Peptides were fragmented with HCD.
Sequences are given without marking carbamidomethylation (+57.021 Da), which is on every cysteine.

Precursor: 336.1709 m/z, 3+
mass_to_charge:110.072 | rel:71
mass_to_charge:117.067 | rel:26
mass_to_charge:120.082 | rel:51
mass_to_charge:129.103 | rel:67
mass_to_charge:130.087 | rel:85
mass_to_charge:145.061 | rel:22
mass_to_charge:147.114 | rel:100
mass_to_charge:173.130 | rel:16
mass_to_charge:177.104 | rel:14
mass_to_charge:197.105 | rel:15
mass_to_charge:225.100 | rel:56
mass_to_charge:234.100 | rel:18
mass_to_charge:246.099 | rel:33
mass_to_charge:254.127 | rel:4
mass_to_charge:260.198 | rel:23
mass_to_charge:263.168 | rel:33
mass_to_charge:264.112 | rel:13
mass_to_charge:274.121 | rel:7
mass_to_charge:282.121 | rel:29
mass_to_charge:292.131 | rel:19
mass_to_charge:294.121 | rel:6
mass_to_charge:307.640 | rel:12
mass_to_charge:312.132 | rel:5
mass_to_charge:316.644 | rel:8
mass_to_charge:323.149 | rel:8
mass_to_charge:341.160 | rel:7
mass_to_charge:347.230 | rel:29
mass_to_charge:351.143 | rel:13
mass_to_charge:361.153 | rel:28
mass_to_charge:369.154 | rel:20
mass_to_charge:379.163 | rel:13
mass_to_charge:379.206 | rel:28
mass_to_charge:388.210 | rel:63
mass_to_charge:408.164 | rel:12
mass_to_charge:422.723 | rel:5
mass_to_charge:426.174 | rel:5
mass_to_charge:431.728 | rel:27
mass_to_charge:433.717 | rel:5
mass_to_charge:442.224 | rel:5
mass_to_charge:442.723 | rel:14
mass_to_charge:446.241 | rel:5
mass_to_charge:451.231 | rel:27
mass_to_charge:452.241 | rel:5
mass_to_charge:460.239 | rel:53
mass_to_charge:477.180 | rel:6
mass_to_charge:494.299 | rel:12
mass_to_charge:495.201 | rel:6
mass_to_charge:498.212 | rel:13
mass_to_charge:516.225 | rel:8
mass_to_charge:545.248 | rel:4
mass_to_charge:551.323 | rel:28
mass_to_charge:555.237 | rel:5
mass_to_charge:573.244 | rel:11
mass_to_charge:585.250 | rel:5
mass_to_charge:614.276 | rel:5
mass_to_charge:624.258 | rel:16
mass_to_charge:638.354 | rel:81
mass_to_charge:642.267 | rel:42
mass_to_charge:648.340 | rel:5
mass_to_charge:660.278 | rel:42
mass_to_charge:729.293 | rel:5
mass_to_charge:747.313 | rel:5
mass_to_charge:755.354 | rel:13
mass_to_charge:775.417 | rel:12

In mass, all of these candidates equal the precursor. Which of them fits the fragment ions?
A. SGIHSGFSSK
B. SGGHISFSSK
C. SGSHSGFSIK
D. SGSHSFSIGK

It is C, SGSHSGFSIK. b and y ions with a match: 4 for A, 4 for B, 14 for C and 9 for D.

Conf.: 99%
Ion assignments: imm(H) (110.072), a2 (117.067), imm(F) (120.082), y1-H2O (129.103), y1-NH3 (130.087), b2 (145.061), y1 (147.114), internal SH-CO (197.105), internal SH (225.100), y2 (260.198), internal GSH-H2O (264.112), internal SGF-H2O (274.121), internal GSH (282.121), internal SGF (292.131), internal SHS-H2O (294.121), internal SHS (312.132), a4 (341.160), y3 (347.230), b4-H2O (351.143), b4 (369.154), internal SGFS (379.163), y7-H2O++ (379.206), y7++ (388.210), y8-H2O++ (422.723), y8++ (431.728), y9-H2O++ (451.231), y9++ (460.239), y4 (494.299), b6-H2O (495.201), y5 (551.323), y6 (638.354), b7-H2O (642.267), b7 (660.278), b8-H2O (729.293), b8 (747.313), y7 (775.417)